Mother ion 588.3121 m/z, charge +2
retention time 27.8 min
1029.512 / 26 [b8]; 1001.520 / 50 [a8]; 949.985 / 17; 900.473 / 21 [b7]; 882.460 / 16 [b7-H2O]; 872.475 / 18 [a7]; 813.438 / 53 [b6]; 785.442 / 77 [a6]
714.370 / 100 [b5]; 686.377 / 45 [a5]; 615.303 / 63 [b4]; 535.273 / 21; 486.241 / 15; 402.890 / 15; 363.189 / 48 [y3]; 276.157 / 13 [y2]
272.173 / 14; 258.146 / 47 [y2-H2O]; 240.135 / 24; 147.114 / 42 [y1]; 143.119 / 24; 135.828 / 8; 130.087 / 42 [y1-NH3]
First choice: (cam)-RSWQVVSEK (70%)
Neutral mass: 1174.610 Da

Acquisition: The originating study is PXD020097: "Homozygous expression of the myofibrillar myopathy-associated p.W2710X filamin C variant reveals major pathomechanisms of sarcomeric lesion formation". The biological source of the sample is Mus musculus. Sample conditions: material: soleus muscle fiber sarcoplasm, laser-microdissected; extract: tryptic digest. Protease: trypsin. The peptides were measured on Q Exactive.